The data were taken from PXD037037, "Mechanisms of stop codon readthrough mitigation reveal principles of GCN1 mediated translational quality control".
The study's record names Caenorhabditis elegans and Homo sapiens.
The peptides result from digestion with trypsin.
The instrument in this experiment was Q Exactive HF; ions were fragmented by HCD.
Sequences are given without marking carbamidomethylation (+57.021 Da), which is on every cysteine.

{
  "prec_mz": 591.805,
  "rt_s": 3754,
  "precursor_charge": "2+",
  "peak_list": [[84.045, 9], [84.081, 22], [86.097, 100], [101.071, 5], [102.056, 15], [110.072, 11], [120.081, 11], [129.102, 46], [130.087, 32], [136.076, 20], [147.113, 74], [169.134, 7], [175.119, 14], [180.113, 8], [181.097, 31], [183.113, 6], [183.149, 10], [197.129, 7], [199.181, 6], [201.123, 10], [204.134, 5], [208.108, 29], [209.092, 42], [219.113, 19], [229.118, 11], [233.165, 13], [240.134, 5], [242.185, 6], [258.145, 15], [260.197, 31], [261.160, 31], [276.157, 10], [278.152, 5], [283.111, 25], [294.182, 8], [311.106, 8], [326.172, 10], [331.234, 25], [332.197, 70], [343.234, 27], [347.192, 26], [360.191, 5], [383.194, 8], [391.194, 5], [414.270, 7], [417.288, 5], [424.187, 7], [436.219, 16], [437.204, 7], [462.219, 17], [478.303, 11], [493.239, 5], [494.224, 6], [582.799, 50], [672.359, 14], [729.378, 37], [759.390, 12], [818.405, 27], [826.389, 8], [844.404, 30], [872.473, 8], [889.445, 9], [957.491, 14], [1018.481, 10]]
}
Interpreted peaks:
y1 +K: 147.113
y2 +E: 276.157
y3 +A: 347.192
y4 +D: 462.219
y6 +PL: 672.359
y7 +G: 729.378
y8 +D: 844.404
y9 +I: 957.491
y1-H2O: 129.102
y1-NH3: 130.087
y2-H2O: 258.145
y8-H2O: 826.389
b2-H2O: 208.108
b2-NH3: 209.092
b4-H2O: 436.219
b4-NH3: 437.204
b5-H2O: 493.239
b5-NH3: 494.224
b8-H2O: 818.405
b9-H2O: 889.445
b10-H2O: 1018.481
a1: 101.071
precursor-H2O 2+: 582.799
internal-ID-CO: 201.123
internal-ID: 229.118
internal-PID: 326.172
internal-PIDG: 383.194
immonium E-H2O: 84.045
immonium K-NH3: 84.081
immonium L/I: 86.097
immonium E: 102.056
Call: QPIDGPLDAEK
P(correct): 0.99
Also possible: none found
Mods: none
Elemental formula: C51H83N13O19
Matched intensity: 60%
Bond coverage: 8 of 10
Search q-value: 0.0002
Protein's organism: Caenorhabditis elegans
Precursor neutral mass: 1181.595 Da
Residues whose order the peaks leave open: Q1-P2, P6-L7
Likely co-fragmented peptide: M[Oxidation]YLDETAPVK, 2+, precursor 591.79. Ions: b2 311.106, y3 343.234, y4 414.270, b3 424.187, y7 759.390, y8 872.473